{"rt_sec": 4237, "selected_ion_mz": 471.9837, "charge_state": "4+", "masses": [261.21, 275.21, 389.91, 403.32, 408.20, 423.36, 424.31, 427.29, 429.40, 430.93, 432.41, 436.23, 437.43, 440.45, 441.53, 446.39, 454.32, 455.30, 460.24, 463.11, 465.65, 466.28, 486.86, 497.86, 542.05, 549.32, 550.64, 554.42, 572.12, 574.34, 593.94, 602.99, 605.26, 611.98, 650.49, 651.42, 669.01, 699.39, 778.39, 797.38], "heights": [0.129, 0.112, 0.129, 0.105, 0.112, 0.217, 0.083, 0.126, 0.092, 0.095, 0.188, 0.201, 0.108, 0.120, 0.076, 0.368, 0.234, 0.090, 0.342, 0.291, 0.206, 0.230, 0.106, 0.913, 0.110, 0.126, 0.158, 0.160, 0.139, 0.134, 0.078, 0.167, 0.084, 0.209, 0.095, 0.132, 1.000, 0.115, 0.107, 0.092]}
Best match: AHNIINDINDIDGTGHR[+10.0083]
Confidence: 80%
Also possible: something unlisted - 20%
Observed mass: 1883.906 Da
Annotated peaks:
mz,ion
497.86,y9++
554.42,y10++
611.98,y11++
669.01,y12++
436.23,b4
549.32,b5
275.21,b5++
778.39,b7
389.91,b7++
446.39,b8++ or y12+++

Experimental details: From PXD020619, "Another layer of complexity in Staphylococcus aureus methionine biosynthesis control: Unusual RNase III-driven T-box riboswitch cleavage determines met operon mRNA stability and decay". The sample was taken from Staphylococcus aureus subsp. aureus str. Newman. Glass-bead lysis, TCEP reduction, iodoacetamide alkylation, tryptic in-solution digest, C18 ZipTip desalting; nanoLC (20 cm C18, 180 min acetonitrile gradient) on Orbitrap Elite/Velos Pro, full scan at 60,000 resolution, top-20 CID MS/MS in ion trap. Enzyme: trypsin. Fragmentation technique: CID. Fragment masses are of low resolution, good to about 0.5 m/z.